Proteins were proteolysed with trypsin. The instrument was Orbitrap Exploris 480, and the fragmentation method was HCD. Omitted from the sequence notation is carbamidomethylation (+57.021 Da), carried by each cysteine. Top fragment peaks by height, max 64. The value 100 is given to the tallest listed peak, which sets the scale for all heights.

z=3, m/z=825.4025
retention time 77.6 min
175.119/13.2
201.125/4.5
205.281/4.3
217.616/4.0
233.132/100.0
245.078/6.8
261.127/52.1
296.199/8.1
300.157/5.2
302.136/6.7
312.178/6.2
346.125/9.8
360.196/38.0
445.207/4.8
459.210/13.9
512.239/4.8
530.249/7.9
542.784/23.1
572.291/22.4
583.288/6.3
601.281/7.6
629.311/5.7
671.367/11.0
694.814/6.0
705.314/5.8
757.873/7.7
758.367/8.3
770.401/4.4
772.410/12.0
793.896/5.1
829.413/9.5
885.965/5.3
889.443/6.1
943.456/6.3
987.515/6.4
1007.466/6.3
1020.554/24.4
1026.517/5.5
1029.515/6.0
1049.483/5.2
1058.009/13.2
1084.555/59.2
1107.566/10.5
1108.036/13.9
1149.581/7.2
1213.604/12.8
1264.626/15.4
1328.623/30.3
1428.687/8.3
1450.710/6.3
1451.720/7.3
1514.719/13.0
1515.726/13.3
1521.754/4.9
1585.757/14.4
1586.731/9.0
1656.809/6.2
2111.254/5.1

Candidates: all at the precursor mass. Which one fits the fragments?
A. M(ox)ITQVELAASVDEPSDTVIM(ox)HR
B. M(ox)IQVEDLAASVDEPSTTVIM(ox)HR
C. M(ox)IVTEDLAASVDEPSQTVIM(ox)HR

M(ox)IVTEDLAASVDEPSQTVIM(ox)HR, option C.

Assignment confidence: secure
Fragment assignments:
175.119 → y1
201.125 → VT internal
233.132 → a2
245.078 → ED internal
261.127 → b2
296.199 → b3-CH4SO
300.157 → DLA internal
302.136 → SVD internal
312.178 → y2
346.125 → TED internal
360.196 → b3
459.210 → y3
542.784 → y9^2
572.291 → y4
671.367 → y5
705.314 → b6
757.873 → y13^2
772.410 → y6
889.443 → b8
987.515 → y8
1007.466 → y18^2
1020.554 → y9-CH4SO
1049.483 → y19-NH3^2
1058.009 → y19^2
1084.555 → y9
1213.604 → y10
1264.626 → y11-CH4SO
1328.623 → y11
1514.719 → y13
1515.726 → y13+i
1585.757 → y14
1656.809 → y15